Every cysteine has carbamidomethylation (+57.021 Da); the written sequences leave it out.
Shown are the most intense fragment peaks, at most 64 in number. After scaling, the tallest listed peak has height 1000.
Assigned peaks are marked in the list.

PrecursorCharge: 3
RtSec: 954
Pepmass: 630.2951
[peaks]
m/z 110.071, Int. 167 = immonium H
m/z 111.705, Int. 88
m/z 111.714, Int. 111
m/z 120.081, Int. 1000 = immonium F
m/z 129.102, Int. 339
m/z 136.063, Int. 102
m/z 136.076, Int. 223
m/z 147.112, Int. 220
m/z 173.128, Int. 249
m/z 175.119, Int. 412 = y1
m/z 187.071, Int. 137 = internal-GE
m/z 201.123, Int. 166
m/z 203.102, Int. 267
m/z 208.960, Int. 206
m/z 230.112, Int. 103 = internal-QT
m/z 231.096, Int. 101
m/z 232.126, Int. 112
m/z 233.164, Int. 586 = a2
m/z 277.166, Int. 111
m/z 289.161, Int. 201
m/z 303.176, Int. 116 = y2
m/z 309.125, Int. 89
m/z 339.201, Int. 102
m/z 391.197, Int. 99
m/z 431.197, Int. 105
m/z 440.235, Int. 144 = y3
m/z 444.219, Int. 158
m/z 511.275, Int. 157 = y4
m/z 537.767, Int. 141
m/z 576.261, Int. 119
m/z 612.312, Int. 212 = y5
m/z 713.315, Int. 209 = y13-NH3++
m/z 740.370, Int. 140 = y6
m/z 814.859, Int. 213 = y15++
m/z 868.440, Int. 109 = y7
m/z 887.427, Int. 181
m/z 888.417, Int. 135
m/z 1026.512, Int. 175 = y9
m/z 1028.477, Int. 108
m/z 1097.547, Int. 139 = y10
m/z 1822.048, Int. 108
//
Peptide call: FLGEQGCASAQQTAHQR [very high]
Mods: only the fixed ones | Cleavages seen: 10 of 16 | Residues whose order the peaks leave open: F1-L2, G3-C7, S9-A10

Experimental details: Cleavage enzyme: trypsin. Instrument: Q Exactive; fragmentation: HCD.